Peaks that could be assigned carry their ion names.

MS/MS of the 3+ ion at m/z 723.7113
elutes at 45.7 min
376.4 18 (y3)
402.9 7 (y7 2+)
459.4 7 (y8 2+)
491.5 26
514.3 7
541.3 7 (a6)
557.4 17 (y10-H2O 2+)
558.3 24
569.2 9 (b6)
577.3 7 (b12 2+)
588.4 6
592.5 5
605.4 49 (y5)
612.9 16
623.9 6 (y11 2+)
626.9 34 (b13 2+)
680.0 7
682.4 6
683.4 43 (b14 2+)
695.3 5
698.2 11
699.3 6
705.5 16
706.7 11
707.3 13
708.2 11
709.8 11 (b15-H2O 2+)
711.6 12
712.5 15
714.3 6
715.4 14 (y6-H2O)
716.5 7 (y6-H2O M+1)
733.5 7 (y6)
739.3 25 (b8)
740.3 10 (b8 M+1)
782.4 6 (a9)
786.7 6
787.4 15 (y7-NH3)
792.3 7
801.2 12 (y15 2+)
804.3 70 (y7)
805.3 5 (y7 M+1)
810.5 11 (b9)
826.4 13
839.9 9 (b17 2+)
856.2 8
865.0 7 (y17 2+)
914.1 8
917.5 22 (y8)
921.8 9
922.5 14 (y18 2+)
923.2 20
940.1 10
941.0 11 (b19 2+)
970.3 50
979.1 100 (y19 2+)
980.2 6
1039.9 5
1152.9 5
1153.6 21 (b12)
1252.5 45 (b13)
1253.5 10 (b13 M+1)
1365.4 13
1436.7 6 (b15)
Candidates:
1. VILDGAGIAIDDVLAQNDSNR | very strong
Elemental formula: C91H153N27O34; Cleavages seen: 15 of 20; Protein's organism: Anaerotignum neopropionicum; Order not fixed by the main ion series: V1-I2, G5-A6, G7-I8, N20-R21

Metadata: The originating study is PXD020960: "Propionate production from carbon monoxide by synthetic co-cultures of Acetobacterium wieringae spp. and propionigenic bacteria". Organisms in this study: Acetobacterium wieringae and Anaerotignum neopropionicum DSM 3847. Sample conditions: strain: Acetobacterium wieringae strain JM + Anaerotignum neopropionicum DSM 3847; material: cell pellet; treatment: carbon monoxide with 20 mM acetate; medium: basal medium with 1 mM formate, 0.1 g/L yeast extract, 20 mM acetate, CO/N2/CO2 (50:30:20) headspace; time: day 15; extract: SDS lysate, in-gel trypsin digest; fraction: gel slice 2. Digestion of the proteins employed trypsin. Note that the data were acquired on LTQ Orbitrap with CID fragmentation. MS2 resolution: low (0.5 m/z tolerance).